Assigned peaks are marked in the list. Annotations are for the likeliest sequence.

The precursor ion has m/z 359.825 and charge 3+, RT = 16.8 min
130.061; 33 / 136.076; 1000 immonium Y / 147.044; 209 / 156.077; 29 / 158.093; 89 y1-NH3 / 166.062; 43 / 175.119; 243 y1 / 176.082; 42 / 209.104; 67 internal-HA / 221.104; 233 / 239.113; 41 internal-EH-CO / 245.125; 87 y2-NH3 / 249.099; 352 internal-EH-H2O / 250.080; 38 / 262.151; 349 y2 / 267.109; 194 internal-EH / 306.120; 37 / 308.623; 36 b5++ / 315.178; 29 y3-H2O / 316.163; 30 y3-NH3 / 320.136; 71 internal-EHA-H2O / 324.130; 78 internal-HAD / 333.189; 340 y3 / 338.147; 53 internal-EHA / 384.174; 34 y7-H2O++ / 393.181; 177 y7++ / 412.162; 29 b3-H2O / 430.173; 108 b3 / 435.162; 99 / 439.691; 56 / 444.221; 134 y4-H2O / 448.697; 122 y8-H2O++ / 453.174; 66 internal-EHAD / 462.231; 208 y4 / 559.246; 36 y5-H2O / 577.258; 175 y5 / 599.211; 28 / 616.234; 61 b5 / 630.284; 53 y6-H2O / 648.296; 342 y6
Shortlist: {"YEHADEASR": 0.99}
Molecular formula: C44H64N14O18
Intensity explained: 84%
Bonds covered: 7 of 8
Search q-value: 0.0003
Termini: one end was not made by the enzyme

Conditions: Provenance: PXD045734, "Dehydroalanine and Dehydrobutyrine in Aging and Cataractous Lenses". Sample organism: Homo sapiens. The sample: material: lens fiber cells; extract: urea-insoluble fraction; lens region: inner nucleus. Protein cleavage by trypsin. Instrument: Q Exactive (fragmentation by HCD).